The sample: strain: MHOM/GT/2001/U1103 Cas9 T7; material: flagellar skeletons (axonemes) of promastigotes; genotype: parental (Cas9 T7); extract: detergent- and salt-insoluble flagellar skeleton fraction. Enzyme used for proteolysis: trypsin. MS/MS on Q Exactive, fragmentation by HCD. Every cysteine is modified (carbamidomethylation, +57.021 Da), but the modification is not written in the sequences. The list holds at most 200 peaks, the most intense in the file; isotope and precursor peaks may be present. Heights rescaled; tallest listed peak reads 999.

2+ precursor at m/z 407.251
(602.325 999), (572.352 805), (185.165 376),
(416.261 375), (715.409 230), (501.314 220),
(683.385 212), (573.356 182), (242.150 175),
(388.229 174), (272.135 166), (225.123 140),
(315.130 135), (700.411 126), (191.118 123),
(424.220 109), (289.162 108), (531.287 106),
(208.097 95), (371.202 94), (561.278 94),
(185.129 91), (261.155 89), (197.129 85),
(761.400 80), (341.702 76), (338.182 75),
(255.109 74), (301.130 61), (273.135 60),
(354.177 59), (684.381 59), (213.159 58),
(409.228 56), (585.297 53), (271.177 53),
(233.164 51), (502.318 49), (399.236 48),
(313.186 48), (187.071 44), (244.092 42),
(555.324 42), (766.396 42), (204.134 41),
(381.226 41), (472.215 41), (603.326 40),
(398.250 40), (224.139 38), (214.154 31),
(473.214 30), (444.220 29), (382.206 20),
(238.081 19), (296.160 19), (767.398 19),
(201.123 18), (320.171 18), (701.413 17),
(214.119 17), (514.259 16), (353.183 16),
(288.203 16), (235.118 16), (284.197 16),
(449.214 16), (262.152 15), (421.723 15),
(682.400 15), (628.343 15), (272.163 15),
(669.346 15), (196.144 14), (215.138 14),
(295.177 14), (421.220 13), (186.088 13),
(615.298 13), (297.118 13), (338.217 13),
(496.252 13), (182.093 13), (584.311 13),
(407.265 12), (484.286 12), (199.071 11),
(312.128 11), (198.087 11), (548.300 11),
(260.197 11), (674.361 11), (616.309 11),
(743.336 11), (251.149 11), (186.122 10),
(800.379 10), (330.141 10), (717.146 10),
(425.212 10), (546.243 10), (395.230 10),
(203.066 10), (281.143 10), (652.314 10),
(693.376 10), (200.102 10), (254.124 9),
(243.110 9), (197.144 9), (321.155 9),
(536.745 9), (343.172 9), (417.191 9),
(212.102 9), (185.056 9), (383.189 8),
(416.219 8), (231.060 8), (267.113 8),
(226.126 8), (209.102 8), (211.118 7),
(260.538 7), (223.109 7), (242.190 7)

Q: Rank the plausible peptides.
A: LQALVNR - 0.99

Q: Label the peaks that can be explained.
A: 289.16 y2, 388.23 y3, 501.31 y4, 572.35 y5, 700.41 y6, 242.15 b2, 313.19 b3, 272.14 y2-NH3, 371.20 y3-NH3, 484.29 y4-NH3, 555.32 y5-NH3, 683.39 y6-NH3, 224.14 b2-H2O, 225.12 b2-NH3, 295.18 b3-H2O, 296.16 b3-NH3, 214.15 a2, 398.25 prec-H2O 2+, 226.13 b2-NH3 isotope, 273.14 y2-NH3 isotope, 502.32 y4 isotope, 573.36 y5 isotope, 701.41 y6 isotope
Probable second peptide in the scan: VIADQLR (2+), giving 213.16 b2, 284.20 b3, 288.20 y2, 416.26 y3, 531.29 y4, 602.33 y5, 715.41 y6